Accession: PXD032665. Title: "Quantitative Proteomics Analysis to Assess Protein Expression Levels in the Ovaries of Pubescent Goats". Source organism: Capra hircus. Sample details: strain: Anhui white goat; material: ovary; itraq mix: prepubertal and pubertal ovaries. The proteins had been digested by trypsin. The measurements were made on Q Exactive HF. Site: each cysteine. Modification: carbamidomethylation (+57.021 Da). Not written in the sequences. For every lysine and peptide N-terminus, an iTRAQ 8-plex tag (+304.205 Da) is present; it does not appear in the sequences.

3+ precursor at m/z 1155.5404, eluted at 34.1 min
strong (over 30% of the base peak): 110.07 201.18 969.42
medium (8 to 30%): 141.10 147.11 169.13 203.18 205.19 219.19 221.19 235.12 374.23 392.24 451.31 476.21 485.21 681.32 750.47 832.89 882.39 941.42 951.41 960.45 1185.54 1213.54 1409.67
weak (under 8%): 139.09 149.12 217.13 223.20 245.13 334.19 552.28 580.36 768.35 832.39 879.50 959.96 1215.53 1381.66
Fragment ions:
451.31,y(1) +K
580.36,y(2) +E
750.47,y(4) +GL
879.50,y(5) +E
832.39,y(11)^2
959.96,y(14)^2 +PGT
392.24,b(1) +S
552.28,b(2) +C
681.32,b(3) +E
768.35,b(4) +S
882.39,b(5) +N
969.42,b(6) +S
1213.54,b(8) +PF
1409.67,b(10) +PV
951.41,b(6)-H2O
941.42,b(15)-NH3^2
1185.54,a(8)
1381.66,a(10)
217.13,internal-PF-CO
235.12,internal-HP
245.13,internal-PF
334.19,internal-PVH
110.07,imm. H
832.89,y(11)^2 M+1
Likeliest peptide: SCESNSPFPVHPGTPECCTHEGLEK
Probability correct: 0.99
Mods: only the fixed ones
Chemical formula: C132[13C]14H226N40[15N]2O49S3
Theoretical neutral mass: 3463.6056 Da
Intensity explained: 64%
Backbone bonds with an ion: 14 of 24
Order taken from the database: P7-F8, P9-V10, P12-T14, P15-H20, G22-L23